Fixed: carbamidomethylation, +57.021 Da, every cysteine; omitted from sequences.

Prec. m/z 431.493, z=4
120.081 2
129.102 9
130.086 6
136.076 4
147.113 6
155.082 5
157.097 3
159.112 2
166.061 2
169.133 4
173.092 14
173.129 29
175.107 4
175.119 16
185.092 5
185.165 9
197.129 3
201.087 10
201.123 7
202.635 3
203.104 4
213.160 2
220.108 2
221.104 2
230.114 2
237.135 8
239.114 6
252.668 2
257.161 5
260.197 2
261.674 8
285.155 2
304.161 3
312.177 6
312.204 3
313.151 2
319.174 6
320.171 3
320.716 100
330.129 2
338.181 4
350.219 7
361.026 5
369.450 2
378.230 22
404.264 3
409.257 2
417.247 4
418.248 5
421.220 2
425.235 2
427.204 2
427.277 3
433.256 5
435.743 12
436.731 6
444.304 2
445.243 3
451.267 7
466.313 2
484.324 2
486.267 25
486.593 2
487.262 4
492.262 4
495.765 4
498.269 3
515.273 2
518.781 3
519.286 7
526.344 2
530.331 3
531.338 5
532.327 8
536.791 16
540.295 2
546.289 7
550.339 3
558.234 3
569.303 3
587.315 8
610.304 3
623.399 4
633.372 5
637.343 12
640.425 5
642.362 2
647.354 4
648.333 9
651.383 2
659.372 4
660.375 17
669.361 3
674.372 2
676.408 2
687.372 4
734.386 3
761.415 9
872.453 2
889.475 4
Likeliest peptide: IVHTVTTTDDPVIRR 99%
Chemical formula: C74H127N23O24
Monoisotopic mass: 1721.9424 Da
Explained intensity: 56%
Bond coverage: 11 of 14
Protein: Eukaryotic translation initiation factor 3 subunit D-1 (eIF3d1, Q9VCK0)
Protein's organism: Drosophila melanogaster
Measured neutral mass: 1721.943 Da
Ion assignments: internal PV-CO at 169.133, internal TV-CO at 173.129, internal TT-CO at 175.107, y1 at 175.119, internal TT-H2O at 185.092, a2 at 185.165, internal PV at 197.129, internal TV at 201.123, internal TT at 203.104, b2 at 213.160, internal HT-H2O at 221.104, internal VH at 237.135, internal HT at 239.114, y5-NH3(2+) at 312.204, internal VHT-H2O at 320.171, y5(2+) at 320.716, internal VHT at 338.181, b3 at 350.219, y6(2+) at 378.230, y3-NH3 at 427.277, b4-H2O at 433.256, y7(2+) at 435.743, y3 at 444.304, b4 at 451.267, internal PVIR at 466.313, y8(2+) at 486.267, y4-NH3 at 526.344, b5-H2O at 532.327, y9(2+) at 536.791, b5 at 550.339, y10(2+) at 587.315, y5-NH3 at 623.399, b6-H2O at 633.372, y5 at 640.425, b6 at 651.383, y12(2+) at 687.372

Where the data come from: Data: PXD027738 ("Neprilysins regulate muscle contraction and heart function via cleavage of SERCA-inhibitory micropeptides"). The origin of the sample is Drosophila melanogaster. Recorded for this sample: material: third instar larvae; genotype: mef2-Gal4 > UAS-Nep4A::roGFP (muscle overexpression of GFP-tagged Nep4); treatment: bait: Nep4A::roGFP; extract: anti-GFP pull-down, on-bead tryptic digest. Peptides were produced with trypsin as the protease. Note that the instrument was Q Exactive.